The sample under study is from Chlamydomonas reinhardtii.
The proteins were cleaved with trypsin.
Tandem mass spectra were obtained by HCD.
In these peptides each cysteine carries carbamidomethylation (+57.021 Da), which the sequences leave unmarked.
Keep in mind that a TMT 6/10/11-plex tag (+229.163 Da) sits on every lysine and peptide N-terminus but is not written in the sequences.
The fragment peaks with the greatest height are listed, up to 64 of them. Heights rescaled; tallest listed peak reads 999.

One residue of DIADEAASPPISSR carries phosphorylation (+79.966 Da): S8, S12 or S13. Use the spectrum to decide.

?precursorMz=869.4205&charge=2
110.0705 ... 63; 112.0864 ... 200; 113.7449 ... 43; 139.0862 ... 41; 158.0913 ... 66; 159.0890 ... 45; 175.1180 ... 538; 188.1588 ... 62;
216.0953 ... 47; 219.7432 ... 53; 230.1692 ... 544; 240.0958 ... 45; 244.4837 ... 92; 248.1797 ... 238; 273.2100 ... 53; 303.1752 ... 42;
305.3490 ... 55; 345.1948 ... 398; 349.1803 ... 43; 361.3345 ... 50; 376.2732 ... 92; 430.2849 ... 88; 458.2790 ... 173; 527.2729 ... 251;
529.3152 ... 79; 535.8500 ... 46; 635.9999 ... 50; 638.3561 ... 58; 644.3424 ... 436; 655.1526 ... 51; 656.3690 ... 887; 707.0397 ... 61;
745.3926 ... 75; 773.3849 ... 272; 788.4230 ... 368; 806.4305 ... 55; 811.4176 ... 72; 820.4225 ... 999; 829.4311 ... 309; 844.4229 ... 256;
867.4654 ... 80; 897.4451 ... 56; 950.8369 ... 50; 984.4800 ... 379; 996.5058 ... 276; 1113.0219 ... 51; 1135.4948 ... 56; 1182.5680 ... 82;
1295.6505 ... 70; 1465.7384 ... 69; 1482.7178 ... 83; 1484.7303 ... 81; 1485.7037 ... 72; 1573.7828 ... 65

Result: site S8, DIADEAAS(ph)PPISSR. There is a fit between y3 at 349.1803 and y6 at 656.3690 and S8, and none between y3 at 349.1803 and y6 at 656.3690 and S12. What is seen for y3 at 349.1803 and y6 at 656.3690 fits S8 and does not fit S13.

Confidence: secure
Explained peaks: 112.09 is immonium R-NH3; 158.09 is y1-NH3; 175.12 is y1; 230.17 is intact tag; 345.19 is b1; 349.18 is y3; 430.28 is a2; 458.28 is b2; 529.32 is b3; 638.36 is y6-H2O; 644.34 is b4; 656.37 is y6; 745.39 is a5; 773.38 is b5; 820.42 is p-H3PO4^2+; 844.42 is b6; 867.47 is y9-H3PO4; 897.45 is b7-H2O; 984.48 is b8-H3PO4; 996.51 is y10-H3PO4; 1182.57 is y12-H3PO4; 1295.65 is y13-H3PO4; 1465.74 is b13-H3PO4